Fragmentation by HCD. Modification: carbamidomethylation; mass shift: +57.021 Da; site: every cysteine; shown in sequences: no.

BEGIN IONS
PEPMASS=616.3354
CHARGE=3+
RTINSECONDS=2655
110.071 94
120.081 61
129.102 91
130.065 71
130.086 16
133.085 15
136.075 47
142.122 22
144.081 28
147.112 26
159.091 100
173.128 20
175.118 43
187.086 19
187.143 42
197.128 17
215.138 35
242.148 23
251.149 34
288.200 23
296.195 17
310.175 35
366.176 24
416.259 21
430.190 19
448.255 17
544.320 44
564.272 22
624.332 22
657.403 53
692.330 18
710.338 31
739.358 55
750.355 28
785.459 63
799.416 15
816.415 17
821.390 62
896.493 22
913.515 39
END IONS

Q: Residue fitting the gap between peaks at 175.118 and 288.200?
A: Spacing 113.082 -> leucine or isoleucine (L/I), residue mass 113.084.

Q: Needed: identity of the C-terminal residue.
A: That is arginine (R).

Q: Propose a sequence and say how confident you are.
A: HLDPTWALQQLQQLR [99%]

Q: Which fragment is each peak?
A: 175.118 (y1+); 288.200 (y2+); 416.259 (y3+); 544.320 (y4+); 657.403 (y5+); 785.459 (y6+); 913.515 (y7+); 251.149 (b2+); 366.176 (b3+); 564.272 (b5+); 750.355 (b6+); 821.390 (b7+); 896.493 (y7-NH3+); 242.148 (LQ internal); 110.071 (imm. H); 159.091 (imm. W)

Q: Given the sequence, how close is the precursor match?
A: The calculated m/z comes out at 616.3356, for an error of -0.3 ppm.

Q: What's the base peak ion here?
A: It is imm. W at m/z 159.091: the immonium ion of tryptophan.